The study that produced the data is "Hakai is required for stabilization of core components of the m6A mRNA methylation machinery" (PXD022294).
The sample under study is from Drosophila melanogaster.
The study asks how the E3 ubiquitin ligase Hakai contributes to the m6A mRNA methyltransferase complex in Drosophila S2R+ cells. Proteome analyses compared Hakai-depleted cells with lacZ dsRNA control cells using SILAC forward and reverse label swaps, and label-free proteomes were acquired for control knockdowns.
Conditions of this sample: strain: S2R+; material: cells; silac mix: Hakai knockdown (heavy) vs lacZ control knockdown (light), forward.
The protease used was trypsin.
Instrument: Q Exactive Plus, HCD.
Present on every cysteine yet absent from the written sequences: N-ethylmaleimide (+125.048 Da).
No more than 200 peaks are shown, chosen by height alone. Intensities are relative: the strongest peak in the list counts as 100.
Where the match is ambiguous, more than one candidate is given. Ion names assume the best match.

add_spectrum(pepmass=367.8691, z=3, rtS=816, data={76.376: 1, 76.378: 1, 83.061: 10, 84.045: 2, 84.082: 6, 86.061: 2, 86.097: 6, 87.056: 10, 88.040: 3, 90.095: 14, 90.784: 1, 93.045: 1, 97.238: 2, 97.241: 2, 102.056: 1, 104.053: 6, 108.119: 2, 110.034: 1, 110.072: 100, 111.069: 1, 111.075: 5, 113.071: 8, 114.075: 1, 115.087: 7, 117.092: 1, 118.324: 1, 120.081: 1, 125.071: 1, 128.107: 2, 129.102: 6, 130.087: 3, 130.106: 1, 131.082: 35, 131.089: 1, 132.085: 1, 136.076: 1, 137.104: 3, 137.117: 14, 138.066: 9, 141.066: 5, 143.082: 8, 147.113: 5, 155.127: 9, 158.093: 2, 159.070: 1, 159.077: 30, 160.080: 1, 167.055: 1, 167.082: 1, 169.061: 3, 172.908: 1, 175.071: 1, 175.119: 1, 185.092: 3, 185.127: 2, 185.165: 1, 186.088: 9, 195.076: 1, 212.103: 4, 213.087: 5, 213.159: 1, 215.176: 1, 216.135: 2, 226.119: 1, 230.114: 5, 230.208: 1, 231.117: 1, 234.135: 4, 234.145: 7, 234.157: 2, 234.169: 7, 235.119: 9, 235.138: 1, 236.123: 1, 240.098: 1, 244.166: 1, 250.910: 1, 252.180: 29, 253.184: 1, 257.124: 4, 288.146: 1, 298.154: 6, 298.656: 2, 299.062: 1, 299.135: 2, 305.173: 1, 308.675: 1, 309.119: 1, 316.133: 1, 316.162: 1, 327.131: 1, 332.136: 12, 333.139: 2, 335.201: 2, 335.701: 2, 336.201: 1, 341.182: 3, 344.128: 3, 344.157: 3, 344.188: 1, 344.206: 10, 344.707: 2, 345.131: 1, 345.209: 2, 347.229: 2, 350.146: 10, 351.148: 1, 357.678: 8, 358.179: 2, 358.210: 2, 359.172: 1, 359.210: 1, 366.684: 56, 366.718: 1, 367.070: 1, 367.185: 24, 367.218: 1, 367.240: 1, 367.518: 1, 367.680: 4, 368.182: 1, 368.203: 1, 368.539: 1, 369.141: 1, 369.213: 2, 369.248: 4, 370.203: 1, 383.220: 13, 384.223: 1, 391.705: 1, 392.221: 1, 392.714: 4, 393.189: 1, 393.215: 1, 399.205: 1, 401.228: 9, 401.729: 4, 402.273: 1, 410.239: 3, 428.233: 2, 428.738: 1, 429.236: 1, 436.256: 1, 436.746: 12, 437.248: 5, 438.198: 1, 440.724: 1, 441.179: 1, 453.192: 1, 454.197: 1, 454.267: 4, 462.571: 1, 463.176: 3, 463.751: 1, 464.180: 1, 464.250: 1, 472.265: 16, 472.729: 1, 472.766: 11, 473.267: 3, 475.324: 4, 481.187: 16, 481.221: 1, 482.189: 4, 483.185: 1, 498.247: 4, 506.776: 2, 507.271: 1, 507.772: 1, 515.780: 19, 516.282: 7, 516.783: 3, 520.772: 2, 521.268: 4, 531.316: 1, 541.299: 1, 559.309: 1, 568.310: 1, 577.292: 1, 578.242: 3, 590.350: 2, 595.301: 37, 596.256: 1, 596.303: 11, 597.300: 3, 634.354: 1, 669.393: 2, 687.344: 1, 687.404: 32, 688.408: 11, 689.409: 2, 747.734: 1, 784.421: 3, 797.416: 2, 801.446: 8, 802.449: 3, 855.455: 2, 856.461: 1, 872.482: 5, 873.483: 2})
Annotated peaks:
m/z 147.113: y1
m/z 234.145: y2
m/z 347.229: y3
m/z 475.324: y4
m/z 590.350: y5
m/z 687.404: y6
m/z 344.206: y6++
m/z 801.446: y7
m/z 401.228: y7++
m/z 872.482: y8
m/z 436.746: y8++
m/z 472.265: y9++
m/z 515.780: y10++
m/z 344.188: y10+++
m/z 159.077: b2
m/z 230.114: b3
m/z 129.102: y1-H2O
m/z 130.087: y1-NH3
m/z 216.135: y2-H2O
m/z 669.393: y6-H2O
m/z 335.201: y6-H2O++
m/z 784.421: y7-NH3
m/z 392.221: y7-H2O++
m/z 392.714: y7-NH3++
m/z 855.455: y8-NH3
m/z 428.233: y8-NH3++
m/z 463.751: y9-NH3++
m/z 506.776: y10-H2O++
m/z 507.271: y10-NH3++
m/z 141.066: b2-H2O
m/z 212.103: b3-H2O
m/z 131.082: a2
m/z 257.124: int. AAN
m/z 327.131: int. NPD
m/z 341.182: int. PDK
m/z 344.157: int. SAAN
m/z 454.267: int. PDKI
m/z 541.299: int. PDKIS
m/z 84.082: imm(K-NH3)
m/z 86.097: imm(L/I)
m/z 87.056: imm(N)
m/z 88.040: imm(D)
m/z 130.106: y1-H2O 13C
m/z 132.085: a2 13C
m/z 160.080: b2 13C
m/z 231.117: b3 13C
m/z 335.701: y6-H2O++ 13C
m/z 336.201: y6-H2O++ 13C2
m/z 344.707: y6++ 13C
m/z 345.209: y6++ 13C2
m/z 393.215: y7-NH3++ 13C
m/z 401.729: y7++ 13C
m/z 428.738: y8-NH3++ 13C
m/z 437.248: y8++ 13C
m/z 464.250: y9-NH3++ 13C
m/z 472.766: y9++ 13C
m/z 473.267: y9++ 13C2
m/z 507.772: y10-NH3++ 13C
m/z 516.282: y10++ 13C
m/z 516.783: y10++ 13C2
m/z 688.408: y6 13C
m/z 689.409: y6 13C2
m/z 802.449: y7 13C
m/z 856.461: y8-NH3 13C
m/z 873.483: y8 13C
Peptide call: ASAANPDKISK [0.99]
Modifications: none
Chemical formula: C46H80N14O17
Calculated monoisotopic mass: 1100.5826 Da
Precursor error: +2.6 ppm
Backbone bonds with an ion: 10 of 10
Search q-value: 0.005
Protein match: Succinate dehydrogenase [ubiquinone] flavoprotein subunit, mitochondrial (SdhA, Q94523)
Residues: 40-50
Protein's organism: Drosophila melanogaster
Neutral mass: 1100.585 Da
Specificity: one end was not made by the enzyme
Residues the ladder does not order: none